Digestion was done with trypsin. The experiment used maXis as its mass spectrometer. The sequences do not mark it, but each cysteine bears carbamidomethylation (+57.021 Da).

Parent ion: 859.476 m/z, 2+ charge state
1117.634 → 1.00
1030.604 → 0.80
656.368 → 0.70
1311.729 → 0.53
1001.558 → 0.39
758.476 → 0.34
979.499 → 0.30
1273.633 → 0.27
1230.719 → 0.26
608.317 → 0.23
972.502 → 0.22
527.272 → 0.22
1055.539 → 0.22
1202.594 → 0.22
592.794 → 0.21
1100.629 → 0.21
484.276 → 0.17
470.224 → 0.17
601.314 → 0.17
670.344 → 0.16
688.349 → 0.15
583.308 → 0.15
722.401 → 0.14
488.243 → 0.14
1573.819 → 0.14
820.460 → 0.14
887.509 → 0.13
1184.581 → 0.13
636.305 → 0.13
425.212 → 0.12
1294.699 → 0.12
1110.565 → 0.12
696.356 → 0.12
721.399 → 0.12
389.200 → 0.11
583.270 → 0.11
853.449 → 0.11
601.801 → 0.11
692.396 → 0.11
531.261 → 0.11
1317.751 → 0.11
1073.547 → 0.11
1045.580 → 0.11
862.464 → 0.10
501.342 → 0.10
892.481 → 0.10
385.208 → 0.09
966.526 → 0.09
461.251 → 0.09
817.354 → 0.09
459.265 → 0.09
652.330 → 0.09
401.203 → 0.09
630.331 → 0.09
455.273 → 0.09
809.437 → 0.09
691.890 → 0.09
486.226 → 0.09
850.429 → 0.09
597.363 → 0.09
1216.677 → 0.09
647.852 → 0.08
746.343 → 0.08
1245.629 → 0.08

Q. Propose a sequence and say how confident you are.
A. ALESSLSPIVIFATNR [99%]

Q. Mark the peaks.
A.
y(4) 461.251
y(5) 608.317
y(6) 721.399
y(7) 820.460
y(9) 1030.604
y(10) 1117.634
y(11) 1230.719
y(12) 1317.751
b(4) 401.203
b(6) 601.314
b(7) 688.349
b(5)-H2O 470.224
b(6)-H2O 583.308
b(7)-H2O 670.344
internal SLSP 385.208

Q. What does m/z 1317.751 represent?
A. It is y(12) at m/z 1317.751: the last 12 residues (SLSPIVIFATNR), charge 1+.